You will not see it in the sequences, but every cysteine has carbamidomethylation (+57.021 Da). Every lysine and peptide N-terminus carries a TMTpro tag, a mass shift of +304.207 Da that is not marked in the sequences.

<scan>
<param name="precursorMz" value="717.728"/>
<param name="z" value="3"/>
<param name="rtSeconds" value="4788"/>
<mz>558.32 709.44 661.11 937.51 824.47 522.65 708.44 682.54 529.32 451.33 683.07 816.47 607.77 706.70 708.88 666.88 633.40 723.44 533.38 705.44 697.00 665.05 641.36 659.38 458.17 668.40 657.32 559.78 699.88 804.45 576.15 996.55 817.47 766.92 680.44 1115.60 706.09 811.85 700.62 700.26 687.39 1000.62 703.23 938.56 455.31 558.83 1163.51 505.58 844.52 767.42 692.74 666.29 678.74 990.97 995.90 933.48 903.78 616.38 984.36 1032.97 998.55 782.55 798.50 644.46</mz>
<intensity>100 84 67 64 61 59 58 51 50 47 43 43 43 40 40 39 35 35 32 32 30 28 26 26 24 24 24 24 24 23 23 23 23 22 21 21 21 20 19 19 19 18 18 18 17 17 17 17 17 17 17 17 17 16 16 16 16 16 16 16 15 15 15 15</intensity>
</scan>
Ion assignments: y5 (529.32), y7 (723.44), y8 (824.47), y9 (937.51), y13 2+ (668.40), b2 (533.38), b4 (687.39), b5 (816.47), b8 (1115.60), b9 2+ (607.77), b5-H2O (798.50), b11-H2O 2+ (706.09), b5 isotope (817.47), y9 isotope (938.56)
Peptide: VEPGEVEAVLTGHPAVSR
Confidence: very high
Mods: only the fixed ones | Protein match: Siderophore biosynthesis non-ribosomal peptide synthetase modules, Bacillibactin synthetase component F (KY5_0911, A0A291Q2I1) | Residues: 1952-1969 | Protein's organism: Streptomyces formicae | Order taken from the database: V1-E2, P3-G4, V6-A8, G12-H13, P14-R18

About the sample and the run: The sample was taken from Streptomyces formicae. Experimental condition: material: whole-cell biomass; medium: SFM agar; time: 5 days growth. Protease: trypsin. Spectra from Orbitrap Eclipse, fragmentation method CID. Expect fragment mass errors of up to 0.5 m/z.